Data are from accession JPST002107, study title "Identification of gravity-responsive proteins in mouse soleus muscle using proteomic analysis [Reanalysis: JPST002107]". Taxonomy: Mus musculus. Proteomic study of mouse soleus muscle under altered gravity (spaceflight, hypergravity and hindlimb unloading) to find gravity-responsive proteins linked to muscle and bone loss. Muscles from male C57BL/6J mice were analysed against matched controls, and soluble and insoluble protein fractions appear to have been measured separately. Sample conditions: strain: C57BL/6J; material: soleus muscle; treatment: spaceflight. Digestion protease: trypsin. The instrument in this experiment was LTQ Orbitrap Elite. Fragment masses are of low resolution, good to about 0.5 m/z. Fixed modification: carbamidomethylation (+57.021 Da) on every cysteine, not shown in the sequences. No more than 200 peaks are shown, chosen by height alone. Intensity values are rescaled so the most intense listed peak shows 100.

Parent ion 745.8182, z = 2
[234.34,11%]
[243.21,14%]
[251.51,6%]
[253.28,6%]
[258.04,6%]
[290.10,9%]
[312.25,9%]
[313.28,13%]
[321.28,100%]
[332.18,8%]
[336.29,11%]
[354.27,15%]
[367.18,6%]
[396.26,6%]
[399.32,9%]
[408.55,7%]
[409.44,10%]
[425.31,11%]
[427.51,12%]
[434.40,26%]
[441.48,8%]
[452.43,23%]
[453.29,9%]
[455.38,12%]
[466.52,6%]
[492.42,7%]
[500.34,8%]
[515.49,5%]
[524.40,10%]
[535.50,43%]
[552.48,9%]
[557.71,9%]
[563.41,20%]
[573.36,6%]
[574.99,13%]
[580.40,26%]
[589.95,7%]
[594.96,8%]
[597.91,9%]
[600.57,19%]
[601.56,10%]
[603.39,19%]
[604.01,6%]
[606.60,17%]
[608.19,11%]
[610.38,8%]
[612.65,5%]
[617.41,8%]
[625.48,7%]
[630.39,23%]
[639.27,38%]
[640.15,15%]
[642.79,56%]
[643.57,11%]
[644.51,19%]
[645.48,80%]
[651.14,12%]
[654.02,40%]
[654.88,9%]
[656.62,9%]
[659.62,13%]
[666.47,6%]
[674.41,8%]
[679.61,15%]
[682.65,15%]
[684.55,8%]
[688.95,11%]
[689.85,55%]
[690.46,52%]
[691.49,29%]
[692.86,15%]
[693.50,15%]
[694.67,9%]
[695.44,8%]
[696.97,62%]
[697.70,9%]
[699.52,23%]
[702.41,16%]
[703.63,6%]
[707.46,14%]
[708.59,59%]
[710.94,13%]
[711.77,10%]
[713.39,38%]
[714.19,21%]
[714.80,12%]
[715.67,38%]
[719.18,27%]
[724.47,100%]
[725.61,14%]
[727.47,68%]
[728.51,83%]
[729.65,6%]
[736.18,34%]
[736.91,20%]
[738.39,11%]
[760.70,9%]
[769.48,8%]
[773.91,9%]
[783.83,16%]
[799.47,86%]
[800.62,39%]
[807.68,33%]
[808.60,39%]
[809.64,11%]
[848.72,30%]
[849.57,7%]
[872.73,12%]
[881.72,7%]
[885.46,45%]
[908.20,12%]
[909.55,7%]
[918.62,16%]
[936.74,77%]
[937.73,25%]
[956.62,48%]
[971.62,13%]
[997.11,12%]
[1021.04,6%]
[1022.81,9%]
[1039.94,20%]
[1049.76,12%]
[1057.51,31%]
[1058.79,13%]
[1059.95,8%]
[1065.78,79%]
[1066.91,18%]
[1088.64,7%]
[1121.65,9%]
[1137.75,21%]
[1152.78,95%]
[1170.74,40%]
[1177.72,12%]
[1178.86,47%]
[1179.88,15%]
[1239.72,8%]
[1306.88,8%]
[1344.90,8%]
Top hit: [Carbamyl]-YM[Oxidation]CENQATISSK - very likely
PTMs: carbamylation on the N-terminus and oxidation on M2 | Mass error: +2.8 ppm | Explained intensity: 19% | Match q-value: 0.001 | Protein's organism: Mus musculus | Order not fixed by the main ion series: C3-E4, N5-Q6
Peak annotations: 234.34: y2 | 321.28: y3 | 336.29: b2-H2O | 354.27: b2 | 434.40: y4 | 535.50: y5 | 606.60: y6 | 625.48: b4-H2O | 642.79: y11(2+) | 736.91: parent-H2O(2+) | 848.72: y8 | 849.57: y8 iso1 | 885.46: b6 | 956.62: b7 | 1057.51: b8 | 1137.75: y10 | 1170.74: b9 | 1239.72: b10-H2O | 1344.90: b11